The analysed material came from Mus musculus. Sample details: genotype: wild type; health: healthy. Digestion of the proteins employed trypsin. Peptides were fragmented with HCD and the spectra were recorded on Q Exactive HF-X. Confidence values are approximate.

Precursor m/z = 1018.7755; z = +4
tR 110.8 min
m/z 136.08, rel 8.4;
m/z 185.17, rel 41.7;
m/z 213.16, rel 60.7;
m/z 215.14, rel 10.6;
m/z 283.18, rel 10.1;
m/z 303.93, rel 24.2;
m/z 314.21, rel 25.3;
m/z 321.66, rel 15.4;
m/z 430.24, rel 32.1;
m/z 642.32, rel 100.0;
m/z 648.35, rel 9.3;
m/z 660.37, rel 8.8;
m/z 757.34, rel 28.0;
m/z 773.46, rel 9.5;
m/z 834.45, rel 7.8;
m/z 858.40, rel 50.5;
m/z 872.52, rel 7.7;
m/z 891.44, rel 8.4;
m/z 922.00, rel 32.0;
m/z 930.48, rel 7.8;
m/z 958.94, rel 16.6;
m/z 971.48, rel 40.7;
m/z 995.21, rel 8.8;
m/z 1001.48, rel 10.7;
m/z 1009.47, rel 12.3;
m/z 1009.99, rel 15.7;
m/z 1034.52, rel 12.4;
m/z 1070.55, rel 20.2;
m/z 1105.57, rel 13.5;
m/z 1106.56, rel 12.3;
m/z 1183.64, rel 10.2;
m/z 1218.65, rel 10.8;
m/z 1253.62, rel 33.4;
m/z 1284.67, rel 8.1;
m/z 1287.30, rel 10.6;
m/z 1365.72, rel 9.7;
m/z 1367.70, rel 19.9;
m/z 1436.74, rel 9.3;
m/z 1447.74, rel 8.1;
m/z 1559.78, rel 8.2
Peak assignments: 430.24: y4 | 642.32: y6 +PD | 321.66: y6(2+) | 757.34: y7 +D | 858.40: y8 +T | 971.48: y9 +L | 1070.55: y10 +V | 1183.64: y11 +L | 1284.67: y12 +T | 1447.74: y13 +Y | 922.00: y17(2+) | 1253.62: y34(3+) | 1287.30: y35(3+) +T | 213.16: b2 +VL | 314.21: b3 +T | 1001.48: b18(2+) | 1034.52: b28(3+) | 1436.74: b26-NH3(2+) | 185.17: a2 | 215.14: int(LT) | 283.18: int(PGK) | 660.37: int(PGKLYT) | 136.08: Y immonium
Possible sequences: {"VLTPTQVMNRPSSISW[Dioxidation]DGLDPGKLYTLVLTDPDAPSR": "30%"}
Observed mass: 4071.073 Da